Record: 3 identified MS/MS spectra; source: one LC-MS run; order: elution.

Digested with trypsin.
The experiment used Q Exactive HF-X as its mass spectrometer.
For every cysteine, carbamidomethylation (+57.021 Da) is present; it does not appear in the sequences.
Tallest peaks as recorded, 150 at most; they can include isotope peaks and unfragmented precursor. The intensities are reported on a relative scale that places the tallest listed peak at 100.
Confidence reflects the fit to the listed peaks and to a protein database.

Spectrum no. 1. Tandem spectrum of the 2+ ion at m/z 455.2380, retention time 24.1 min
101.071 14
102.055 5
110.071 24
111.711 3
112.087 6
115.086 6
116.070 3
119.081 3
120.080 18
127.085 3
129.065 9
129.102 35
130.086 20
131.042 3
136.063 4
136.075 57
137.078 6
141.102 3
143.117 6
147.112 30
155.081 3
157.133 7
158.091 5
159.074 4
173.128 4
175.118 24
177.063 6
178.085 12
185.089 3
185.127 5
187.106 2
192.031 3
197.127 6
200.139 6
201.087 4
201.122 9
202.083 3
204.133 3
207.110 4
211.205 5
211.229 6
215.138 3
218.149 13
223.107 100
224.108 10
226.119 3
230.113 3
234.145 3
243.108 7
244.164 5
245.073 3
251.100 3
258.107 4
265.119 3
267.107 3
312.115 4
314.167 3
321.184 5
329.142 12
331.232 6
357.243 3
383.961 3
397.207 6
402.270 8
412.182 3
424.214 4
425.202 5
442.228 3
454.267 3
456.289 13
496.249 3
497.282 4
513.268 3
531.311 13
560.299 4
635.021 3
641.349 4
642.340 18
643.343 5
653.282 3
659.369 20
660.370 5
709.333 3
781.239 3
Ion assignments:
- 101.071: imm(Q)
- 102.055: imm(E)
- 129.102: y1-H2O
- 130.086: y1-NH3
- 136.075: imm(Y)
- 137.078: imm(Y) isotope
- 147.112: y1
- 157.133: internal AL-CO
- 185.127: internal AL
- 200.139: y2-H2O
- 201.087: internal EA
- 201.122: y2-NH3
- 218.149: y2
- 223.107: a2
- 224.108: a2 isotope
- 230.113: internal QE-CO
- 251.100: b2
- 258.107: internal QE
- 314.167: internal EAL
- 321.184: y6-H2O++
- 329.142: internal QEA
- 331.232: y3
- 402.270: y4
- 442.228: internal QEAL
- 531.311: y5
- 642.340: y6-NH3
- 643.343: y6-NH3 isotope
- 659.369: y6
- 660.370: y6 isotope
Proposed peptide: SYQEALAK
Certainty: confident

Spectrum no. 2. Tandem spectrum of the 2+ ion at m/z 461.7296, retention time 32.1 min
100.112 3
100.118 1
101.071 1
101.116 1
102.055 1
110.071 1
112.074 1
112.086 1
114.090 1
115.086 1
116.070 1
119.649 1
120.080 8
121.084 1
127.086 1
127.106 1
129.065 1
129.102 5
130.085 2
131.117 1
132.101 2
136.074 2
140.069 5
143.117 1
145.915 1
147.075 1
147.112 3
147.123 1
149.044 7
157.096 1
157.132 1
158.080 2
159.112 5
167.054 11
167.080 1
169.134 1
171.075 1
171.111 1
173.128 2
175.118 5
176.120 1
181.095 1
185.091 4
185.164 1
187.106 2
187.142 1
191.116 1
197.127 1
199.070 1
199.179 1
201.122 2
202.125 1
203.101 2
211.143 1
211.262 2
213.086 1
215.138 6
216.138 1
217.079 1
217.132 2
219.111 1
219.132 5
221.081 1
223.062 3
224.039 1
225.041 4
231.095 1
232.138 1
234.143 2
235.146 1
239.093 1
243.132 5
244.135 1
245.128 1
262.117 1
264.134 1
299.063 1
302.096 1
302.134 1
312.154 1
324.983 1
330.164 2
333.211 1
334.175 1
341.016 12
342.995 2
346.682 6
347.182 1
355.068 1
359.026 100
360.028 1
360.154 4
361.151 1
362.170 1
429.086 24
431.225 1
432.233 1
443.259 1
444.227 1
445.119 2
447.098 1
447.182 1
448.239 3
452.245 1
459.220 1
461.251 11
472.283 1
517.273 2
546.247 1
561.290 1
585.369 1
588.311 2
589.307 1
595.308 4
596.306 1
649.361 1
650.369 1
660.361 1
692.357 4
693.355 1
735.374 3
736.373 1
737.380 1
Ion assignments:
- 102.055: a1
- 120.080: imm(F)
- 121.084: imm(F) isotope
- 129.102: y1-H2O
- 130.085: y1-NH3
- 147.112: y1
- 203.101: a2
- 213.086: b2-H2O
- 231.095: b2
- 234.143: y2
- 235.146: y2 isotope
- 333.211: y3
- 346.682: y6++
- 347.182: y6++ isotope
- 448.239: y4
- 595.308: y5
- 596.306: y5 isotope
- 692.357: y6
- 693.355: y6 isotope
Proposed peptide: ETPFDVSK
Certainty: probable

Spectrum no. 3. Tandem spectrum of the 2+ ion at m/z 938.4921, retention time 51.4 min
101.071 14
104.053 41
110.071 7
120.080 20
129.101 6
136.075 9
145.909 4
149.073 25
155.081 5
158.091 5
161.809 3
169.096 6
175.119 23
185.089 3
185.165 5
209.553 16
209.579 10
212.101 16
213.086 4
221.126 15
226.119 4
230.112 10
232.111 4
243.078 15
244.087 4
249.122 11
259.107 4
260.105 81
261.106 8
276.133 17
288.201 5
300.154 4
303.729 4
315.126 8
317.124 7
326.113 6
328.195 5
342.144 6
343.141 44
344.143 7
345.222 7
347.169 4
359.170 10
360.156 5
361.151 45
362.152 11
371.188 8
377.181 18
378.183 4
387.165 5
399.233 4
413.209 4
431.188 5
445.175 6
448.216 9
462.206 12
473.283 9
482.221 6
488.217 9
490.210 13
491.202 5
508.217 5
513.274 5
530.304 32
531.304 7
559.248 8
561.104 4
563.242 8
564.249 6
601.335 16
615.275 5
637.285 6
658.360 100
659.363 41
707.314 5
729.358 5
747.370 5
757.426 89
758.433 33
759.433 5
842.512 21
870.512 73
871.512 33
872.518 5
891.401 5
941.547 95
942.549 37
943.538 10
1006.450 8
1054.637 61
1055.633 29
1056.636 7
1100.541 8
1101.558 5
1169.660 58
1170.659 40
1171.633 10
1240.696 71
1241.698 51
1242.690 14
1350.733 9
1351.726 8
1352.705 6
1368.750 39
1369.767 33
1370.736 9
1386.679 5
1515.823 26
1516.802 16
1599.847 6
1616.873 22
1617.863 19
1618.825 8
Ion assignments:
- 101.071: imm(Q)
- 104.053: imm(M)
- 120.080: imm(F)
- 158.091: y1-NH3
- 175.119: y1
- 232.111: a2
- 243.078: b2-NH3
- 260.105: b2
- 261.106: b2 isotope
- 288.201: y2
- 300.154: internal ADL
- 328.195: y3-NH3
- 343.141: b3-H2O
- 344.143: b3-H2O isotope
- 345.222: y3
- 359.170: internal QTF-H2O
- 361.151: b3
- 362.152: b3 isotope
- 371.188: internal ADLA
- 377.181: internal QTF
- 378.183: internal QTF isotope
- 399.233: y4-NH3
- 473.283: y5
- 490.210: b4-H2O
- 491.202: b4-NH3
- 508.217: b4
- 513.274: y6-NH3
- 530.304: y6
- 531.304: y6 isotope
- 601.335: y7
- 658.360: y8
- 659.363: y8 isotope
- 1350.733: y15-H2O
- 1351.726: y15-H2O isotope
- 1368.750: y15
- 1386.679: b14-NH3
- 1515.823: y16
- 1599.847: y17-NH3
- 1616.873: y17
- 1617.863: y17 isotope
Proposed peptide: MQTFNADLAIIGAGGAGLR
Certainty: confident